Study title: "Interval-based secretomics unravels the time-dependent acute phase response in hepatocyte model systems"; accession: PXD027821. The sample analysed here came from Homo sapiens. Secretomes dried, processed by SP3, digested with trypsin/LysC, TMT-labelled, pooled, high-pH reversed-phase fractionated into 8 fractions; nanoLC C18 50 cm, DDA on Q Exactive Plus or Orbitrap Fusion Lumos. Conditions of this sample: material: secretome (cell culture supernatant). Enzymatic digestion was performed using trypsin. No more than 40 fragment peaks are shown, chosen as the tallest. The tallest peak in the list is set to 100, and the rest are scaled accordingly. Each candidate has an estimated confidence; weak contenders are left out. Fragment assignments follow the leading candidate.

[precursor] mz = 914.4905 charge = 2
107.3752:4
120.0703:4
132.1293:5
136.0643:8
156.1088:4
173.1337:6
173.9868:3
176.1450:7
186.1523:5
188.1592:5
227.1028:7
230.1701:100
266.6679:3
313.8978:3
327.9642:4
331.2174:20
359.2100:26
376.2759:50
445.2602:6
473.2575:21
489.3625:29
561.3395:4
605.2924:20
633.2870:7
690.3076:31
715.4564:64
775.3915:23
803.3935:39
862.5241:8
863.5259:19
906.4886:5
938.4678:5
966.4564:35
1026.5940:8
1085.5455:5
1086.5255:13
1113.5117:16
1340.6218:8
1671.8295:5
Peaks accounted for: y(1)+ 376.2759, y(2)+ 489.3625, y(4)+ 715.4564, y(5)+ 862.5241, b(1)+ 359.2100, b(2)+ 473.2575, b(3)+ 633.2870, b(4)+ 690.3076, b(5)+ 803.3935, b(6)+ 966.4564, a(1)+ 331.2174, a(2)+ 445.2602, a(3)+ 605.2924, a(6)+ 938.4678, internal PE 227.1028, tag ion 230.1701
Candidates: {"(+229.16)-ENC(+57.02)GIYFPEIK(+229.16)": 0.99}
Modifications: a TMT 6/10/11-plex tag on the N-terminus, carbamidomethylation on C3 and a TMT 6/10/11-plex tag on K11
Chemical formula: C78[13C]8H132N16[15N]2O23S
Error: +1.2 ppm
Matched intensity: 74%
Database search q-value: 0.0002
Precursor neutral mass: 1826.966 Da